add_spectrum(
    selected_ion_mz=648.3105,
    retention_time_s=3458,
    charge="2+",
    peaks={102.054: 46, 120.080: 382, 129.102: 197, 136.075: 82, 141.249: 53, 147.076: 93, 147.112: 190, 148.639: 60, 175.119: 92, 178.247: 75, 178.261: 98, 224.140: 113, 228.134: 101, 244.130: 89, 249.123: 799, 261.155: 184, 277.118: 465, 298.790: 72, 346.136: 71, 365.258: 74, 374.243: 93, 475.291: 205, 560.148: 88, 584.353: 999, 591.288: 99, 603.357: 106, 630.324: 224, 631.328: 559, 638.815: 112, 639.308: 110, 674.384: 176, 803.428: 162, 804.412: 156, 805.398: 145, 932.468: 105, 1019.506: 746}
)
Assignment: FESEEAQTLNK [99%]
Formula: C55H86N14O22
Calculated mass: 1294.6041 Da
Mass error: +1.8 ppm
Intensity explained: 57%
Bonds covered: 9 of 10
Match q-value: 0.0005
Precursor neutral mass: 1294.606 Da
Residues whose order the peaks leave open: F1-E2
What each peak is:
y1 +K 147.112
y2 +N 261.155
y3 +L 374.243
y4 +T 475.291
y5 +Q 603.357
y6 +A 674.384
y7 +E 803.428
y8 +E 932.468
y9 +S 1019.506
b2 +FE 277.118
y1-H2O 129.102
y2-NH3 244.130
b3-H2O 346.136
a2 249.123
parent-H2O++ 639.308
int(LN) 228.134
Imm-E 102.054
Imm-F 120.080

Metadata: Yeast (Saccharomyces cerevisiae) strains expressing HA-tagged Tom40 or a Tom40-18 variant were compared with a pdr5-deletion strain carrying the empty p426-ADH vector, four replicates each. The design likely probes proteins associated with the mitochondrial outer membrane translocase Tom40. Conditions of this sample: organism: Saccharomyces cerevisiae. The proteins had been digested by trypsin. Which fragmentation method? HCD.